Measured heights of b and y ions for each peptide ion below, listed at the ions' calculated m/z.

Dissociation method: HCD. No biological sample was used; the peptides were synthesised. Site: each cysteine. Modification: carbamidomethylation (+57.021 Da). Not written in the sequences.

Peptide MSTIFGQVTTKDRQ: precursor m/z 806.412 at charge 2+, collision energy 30
147.076(34) (y1)
219.080(10) (b2)
303.178(29) (y2)
320.127(43) (b3)
418.204(17) (y3)
433.212(20) (b4)
516.775(13) (y9^2+)
546.299(13) (y4)
580.280(4) (b5)
590.309(47) (y10^2+)
646.852(22) (y11^2+)
647.347(39) (y5)
697.375(27) (y12^2+)
733.377(7) (b13^2+)
740.891(18) (y13^2+)
748.395(59) (y6)
765.360(4) (b7)
847.463(40) (y7)
975.522(21) (y8)
1032.543(100) (y9)
1179.612(95) (y10)
1292.696(9) (y11)
1309.646(3) (b12)
1393.743(4) (y12)
1480.775(3) (y13)

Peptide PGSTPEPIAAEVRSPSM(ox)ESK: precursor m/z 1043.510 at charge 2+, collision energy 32
155.081(9) (b2)
234.145(6) (y2)
242.114(10) (b3)
343.161(36) (b4)
569.257(48) (b6)
759.385(34) (y14^2+)
779.393(16) (b8)
872.433(100) (y16^2+)
922.957(19) (y17^2+)
926.941(21) (b18^2+)
937.441(6) (y8)
966.473(6) (y18^2+)
970.457(8) (b19^2+)
1036.509(20) (y9)
1050.510(6) (b11)
1165.552(8) (y10)
1236.589(16) (y11)
1307.626(28) (y12)
1517.763(39) (y14)
1743.858(7) (y16)

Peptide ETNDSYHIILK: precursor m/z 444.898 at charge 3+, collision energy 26
147.113(47) (y1)
260.197(33) (y2)
312.216(32) (y5^2+)
373.281(30) (y3)
393.747(67) (y6^2+)
437.263(100) (y7^2+)
486.365(31) (y4)
494.777(97) (y8^2+)
551.798(100) (y9^2+)
602.322(15) (y10^2+)
623.424(39) (y5)
786.487(24) (y6)
988.546(11) (y8)

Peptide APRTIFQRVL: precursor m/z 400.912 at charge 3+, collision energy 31
132.102(10) (y1)
213.627(4) (b4^2+)
325.198(10) (b3)
387.271(30) (y3)
426.246(37) (b4)
485.783(16) (b8^2+)
515.330(100) (y4)
516.819(15) (y8^2+)
539.330(50) (b5)
565.346(94) (y9^2+)
662.398(85) (y5)
686.398(6) (b6)
775.482(5) (y6)
876.530(11) (y7)